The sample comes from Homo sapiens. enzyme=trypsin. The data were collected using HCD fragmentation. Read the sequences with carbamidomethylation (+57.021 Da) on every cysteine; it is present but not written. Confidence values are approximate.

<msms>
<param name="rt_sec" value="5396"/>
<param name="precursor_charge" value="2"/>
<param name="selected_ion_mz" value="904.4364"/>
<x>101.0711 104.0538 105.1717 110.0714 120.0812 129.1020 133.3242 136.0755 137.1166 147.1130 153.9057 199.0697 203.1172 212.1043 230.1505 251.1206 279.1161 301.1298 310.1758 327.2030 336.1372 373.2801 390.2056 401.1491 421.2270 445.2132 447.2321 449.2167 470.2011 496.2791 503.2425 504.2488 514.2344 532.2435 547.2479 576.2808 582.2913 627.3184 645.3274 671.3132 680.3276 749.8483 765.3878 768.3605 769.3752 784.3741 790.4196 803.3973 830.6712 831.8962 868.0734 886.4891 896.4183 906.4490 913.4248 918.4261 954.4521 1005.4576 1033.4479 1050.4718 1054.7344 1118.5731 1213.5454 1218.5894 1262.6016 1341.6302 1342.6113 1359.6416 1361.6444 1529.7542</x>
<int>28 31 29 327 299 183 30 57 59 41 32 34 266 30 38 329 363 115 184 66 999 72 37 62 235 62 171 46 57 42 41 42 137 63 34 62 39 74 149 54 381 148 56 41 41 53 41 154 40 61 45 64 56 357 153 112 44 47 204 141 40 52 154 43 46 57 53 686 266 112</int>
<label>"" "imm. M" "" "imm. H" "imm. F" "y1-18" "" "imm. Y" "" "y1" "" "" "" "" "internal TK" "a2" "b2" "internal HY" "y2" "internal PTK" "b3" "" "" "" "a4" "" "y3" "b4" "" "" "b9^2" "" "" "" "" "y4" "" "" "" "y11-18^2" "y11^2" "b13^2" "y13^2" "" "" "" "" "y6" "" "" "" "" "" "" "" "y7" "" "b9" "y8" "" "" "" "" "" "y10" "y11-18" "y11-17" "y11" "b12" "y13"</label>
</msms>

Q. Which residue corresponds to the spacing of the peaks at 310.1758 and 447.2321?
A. With a residue mass of 137.0589, histidine (H) matches the gap of 137.0563.

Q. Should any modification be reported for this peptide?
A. No modifications to list.

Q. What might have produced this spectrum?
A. FMGLPTKDDNLEHYK - 0.99